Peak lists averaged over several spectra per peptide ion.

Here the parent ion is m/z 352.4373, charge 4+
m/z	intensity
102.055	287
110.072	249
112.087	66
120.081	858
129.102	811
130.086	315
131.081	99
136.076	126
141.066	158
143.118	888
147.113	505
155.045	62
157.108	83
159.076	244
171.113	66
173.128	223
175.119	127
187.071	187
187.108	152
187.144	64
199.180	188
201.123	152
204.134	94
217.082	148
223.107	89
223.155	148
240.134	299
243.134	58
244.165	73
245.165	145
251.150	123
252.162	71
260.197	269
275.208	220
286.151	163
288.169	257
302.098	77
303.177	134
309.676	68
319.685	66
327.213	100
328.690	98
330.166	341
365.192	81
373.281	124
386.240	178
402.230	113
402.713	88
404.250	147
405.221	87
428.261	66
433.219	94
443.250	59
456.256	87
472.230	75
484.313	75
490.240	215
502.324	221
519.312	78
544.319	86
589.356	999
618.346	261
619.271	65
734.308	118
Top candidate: GIREFGEDVEKK (confidence 0.99)
Modifications: none
Elemental formula: C61H99N17O21
Calculated monoisotopic mass: 1405.7201 Da
Protein: Ubiquinone biosynthesis accessory factor UbiK (ubiK, Q46868)
Position in protein: 21-32
Organism: Escherichia coli
Order not shown by the fragments: G1-I2, G6-E7
Annotated peaks: 147.113 is y1, 275.208 is y2, 404.250 is y3, 252.162 is y4 2+, 618.346 is y5, 309.676 is y5 2+, 402.713 is y7 2+, 171.113 is b2, 327.213 is b3, 456.256 is b4, 129.102 is y1-H2O, 130.086 is y1-NH3, 386.240 is y3-H2O, 365.192 is y6-H2O 2+, 143.118 is a2, 428.261 is a4, 302.098 is int GED, 433.219 is int REF, 490.240 is int REFG, 102.055 is immonium E, 112.087 is immonium R-NH3, 120.081 is immonium F

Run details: Material from Escherichia coli was analysed. Dissociation method: HCD.